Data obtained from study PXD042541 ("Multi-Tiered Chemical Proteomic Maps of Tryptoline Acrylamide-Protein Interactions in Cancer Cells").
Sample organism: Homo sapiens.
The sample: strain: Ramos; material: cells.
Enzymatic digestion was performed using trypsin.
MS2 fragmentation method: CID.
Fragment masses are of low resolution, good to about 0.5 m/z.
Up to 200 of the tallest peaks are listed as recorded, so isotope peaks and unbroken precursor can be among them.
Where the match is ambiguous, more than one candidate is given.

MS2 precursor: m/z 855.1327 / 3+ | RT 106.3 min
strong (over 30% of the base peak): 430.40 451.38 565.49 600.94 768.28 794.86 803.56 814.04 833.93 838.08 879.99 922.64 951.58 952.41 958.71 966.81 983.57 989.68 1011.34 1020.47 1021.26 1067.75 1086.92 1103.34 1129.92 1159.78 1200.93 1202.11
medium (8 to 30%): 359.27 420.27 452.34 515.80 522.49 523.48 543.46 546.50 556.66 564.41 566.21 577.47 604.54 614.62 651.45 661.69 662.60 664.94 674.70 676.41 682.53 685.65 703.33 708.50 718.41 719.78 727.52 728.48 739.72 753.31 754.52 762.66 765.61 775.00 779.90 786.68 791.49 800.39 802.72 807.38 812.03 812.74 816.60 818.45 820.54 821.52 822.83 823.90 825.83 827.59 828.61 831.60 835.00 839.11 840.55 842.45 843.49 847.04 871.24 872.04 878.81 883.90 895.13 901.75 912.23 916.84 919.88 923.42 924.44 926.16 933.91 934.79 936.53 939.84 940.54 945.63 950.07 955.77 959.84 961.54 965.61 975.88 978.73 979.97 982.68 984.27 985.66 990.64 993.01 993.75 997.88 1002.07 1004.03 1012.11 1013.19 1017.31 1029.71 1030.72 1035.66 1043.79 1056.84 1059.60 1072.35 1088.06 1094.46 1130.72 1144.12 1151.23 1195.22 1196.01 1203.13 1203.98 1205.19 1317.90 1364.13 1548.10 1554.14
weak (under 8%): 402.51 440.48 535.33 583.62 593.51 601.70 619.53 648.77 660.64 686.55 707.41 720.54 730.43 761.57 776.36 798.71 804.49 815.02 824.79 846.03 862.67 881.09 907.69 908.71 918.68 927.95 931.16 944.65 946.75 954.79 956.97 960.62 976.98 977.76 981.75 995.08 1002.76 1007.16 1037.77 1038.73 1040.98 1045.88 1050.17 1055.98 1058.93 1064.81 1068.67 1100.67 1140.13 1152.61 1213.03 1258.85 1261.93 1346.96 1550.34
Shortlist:
- (tmtpro)-QLQELNVAYNGAGDTAALALAR (prob. 98%)
Modified residues: a TMTpro tag on the N-terminus
Calculated monoisotopic mass: 2562.3727 Da
Mass error: +1.4 ppm
Bonds covered: 17 of 21
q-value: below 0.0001
Organism: Homo sapiens
Measured neutral mass: 2562.376 Da
Stretches of unproven order: Q1-L2, E4-L5, A8-Y9, A21-R22
What each peak is:
359.27 → y3
430.40 → y4
543.46 → y5
546.50 → b2
600.94 → y13(2+)
614.62 → y6
674.70 → b3
685.65 → y7
686.55 → y7 M+1
768.28 → b11(2+)
786.68 → y8
794.86 → b12-H2O(2+)
803.56 → b12(2+) or b4
901.75 → y9
916.84 → b5
945.63 → y19(2+)
958.71 → y10
959.84 → y10 M+1
966.81 → b16-H2O(2+)
975.88 → b16(2+)
1011.34 → b17(2+)
1029.71 → y11
1030.72 → b6
1067.75 → b18(2+)
1086.92 → y12
1088.06 → y12 M+1
1103.34 → b19(2+)
1129.92 → b7
1130.72 → b7 M+1
1159.78 → b20(2+)
1200.93 → b8 or y13